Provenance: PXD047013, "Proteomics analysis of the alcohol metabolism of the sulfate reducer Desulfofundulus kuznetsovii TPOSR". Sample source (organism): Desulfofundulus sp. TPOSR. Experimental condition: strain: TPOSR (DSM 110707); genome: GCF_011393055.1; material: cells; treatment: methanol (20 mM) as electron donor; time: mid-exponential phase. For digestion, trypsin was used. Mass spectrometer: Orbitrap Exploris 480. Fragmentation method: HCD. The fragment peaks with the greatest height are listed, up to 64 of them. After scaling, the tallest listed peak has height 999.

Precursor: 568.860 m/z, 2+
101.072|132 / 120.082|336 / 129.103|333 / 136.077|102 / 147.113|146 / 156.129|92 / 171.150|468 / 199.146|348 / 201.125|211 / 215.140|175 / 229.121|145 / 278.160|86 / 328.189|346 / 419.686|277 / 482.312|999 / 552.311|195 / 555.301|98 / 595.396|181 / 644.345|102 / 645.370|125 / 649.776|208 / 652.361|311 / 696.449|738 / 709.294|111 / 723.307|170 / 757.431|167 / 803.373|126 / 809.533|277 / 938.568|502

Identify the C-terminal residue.
Arginine [R].

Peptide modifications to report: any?
None.

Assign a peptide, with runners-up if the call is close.
VVEITIPPLR
Conf.: almost certain
Alternative assignments: -

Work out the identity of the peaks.
mz,ion
171.15,a2
199.15,b2
201.13,internal-VE-CO
215.14,internal-IT
229.12,internal-VE
328.19,b3
482.31,y4
595.40,y5
696.45,y6
809.53,y7
938.57,y8

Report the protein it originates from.
PAS domain S-box-containing protein (SAMN02745219_00425, A0A1M6BKA0, Desulfofundulus thermosubterraneus), residues 420 to 429.

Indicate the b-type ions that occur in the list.
b2 and b3.